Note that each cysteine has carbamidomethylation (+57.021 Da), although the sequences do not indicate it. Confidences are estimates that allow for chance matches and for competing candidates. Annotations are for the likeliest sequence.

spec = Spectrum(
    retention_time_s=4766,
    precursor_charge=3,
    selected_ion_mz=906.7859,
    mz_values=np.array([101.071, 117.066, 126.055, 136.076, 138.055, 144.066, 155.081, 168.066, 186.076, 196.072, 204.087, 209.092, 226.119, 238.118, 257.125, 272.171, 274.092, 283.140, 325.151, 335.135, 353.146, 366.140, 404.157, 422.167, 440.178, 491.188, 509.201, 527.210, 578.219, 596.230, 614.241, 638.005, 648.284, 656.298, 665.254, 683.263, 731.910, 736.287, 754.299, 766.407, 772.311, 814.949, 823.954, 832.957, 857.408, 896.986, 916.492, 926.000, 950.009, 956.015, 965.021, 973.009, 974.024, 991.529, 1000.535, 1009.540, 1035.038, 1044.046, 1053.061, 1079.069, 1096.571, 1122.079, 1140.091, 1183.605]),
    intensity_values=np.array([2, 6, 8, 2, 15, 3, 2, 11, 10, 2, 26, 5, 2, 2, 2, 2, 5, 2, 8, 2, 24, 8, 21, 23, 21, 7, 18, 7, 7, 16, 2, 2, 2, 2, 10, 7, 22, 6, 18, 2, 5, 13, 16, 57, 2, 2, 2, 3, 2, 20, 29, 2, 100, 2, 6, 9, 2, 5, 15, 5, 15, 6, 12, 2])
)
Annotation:
ion	m/z
y_2 +PR	272.171
y_17 2+	832.957
y_18 2+ +Q	896.986
y_20 2+ +PG	974.024
y_21 2+ +A	1009.540
y_22 2+ +S	1053.061
y_23 2+ +S	1096.571
y_24 2+ +S	1140.091
y_25 2+ +S	1183.605
b_2 +(-17.03)-QP	209.092
b_4 +GS	353.146
b_5 +S	440.178
b_6 +S	527.210
b_7 +S	614.241
b_9 +SA	772.311
y_15-H2O 2+	731.910
y_17-H2O 2+	823.954
y_19-H2O 2+	916.492
y_20-H2O 2+	965.021
y_21-H2O 2+	1000.535
y_22-H2O 2+	1044.046
b_4-H2O	335.135
b_5-H2O	422.167
b_6-H2O	509.201
b_7-H2O	596.230
b_8-H2O	683.263
b_9-H2O	754.299
a_3	238.118
a_4	325.151
internal PG	155.081
internal QP	226.119
internal PGQ	283.140
Q immonium	101.071
Match: (-17.03)-QPGSSSSSAPGQPSTGVARPTVSSGPVPR 90%
Mods: cyclisation to pyroglutamate on the N-terminus
Formula: C113H184N36O42
Calculated mass: 2717.3369 Da
Precursor mass error: -0.4 ppm
Cleavages seen: 10 of 28
Protein match: Protein SPT2 homolog (SPTY2D1, Q68D10)
Taxon: Homo sapiens

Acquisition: Organism(s): Homo sapiens. Sample conditions: material: cells; strain: 143B.TK- and its rho0 derivative (mixed); method: SILAC labelling, Q Exactive; silac mix: rho0 cells versus parental 143B.TK- cells. Peptides were produced with trypsin as the protease. Precursors were fragmented using HCD.